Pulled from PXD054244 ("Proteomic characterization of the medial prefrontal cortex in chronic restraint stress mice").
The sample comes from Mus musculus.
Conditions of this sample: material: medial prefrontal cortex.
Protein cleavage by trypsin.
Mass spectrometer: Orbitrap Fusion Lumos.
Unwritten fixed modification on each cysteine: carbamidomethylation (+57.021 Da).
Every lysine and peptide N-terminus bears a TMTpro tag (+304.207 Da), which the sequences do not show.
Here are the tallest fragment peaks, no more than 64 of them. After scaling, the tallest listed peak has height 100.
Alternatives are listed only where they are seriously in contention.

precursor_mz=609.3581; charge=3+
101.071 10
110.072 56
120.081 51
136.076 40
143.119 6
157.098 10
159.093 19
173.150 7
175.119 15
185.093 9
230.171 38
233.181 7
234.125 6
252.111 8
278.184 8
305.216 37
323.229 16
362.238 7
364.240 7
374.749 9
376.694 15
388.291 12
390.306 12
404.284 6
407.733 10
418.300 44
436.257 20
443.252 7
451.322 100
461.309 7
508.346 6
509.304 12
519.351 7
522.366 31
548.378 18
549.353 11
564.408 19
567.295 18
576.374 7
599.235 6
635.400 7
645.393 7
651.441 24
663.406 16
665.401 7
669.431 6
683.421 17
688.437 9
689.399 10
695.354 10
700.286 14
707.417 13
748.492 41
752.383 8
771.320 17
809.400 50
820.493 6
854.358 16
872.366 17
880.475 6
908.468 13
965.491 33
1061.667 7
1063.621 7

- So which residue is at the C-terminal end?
  Lysine, i.e. K.

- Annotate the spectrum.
    101.071 imm. Q
  305.216 tag ion
  374.749 y4++
  436.257 b1
  451.322 y1
  564.408 y2
  567.295 b2
  651.441 y3
  695.354 b3
  748.492 y4
  752.383 b4
  809.400 b5
  880.475 a6
  908.468 b6
  965.491 b7

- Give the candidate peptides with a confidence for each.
  MMQGGVGIPSIK
P(correct): 99%
Also possible: none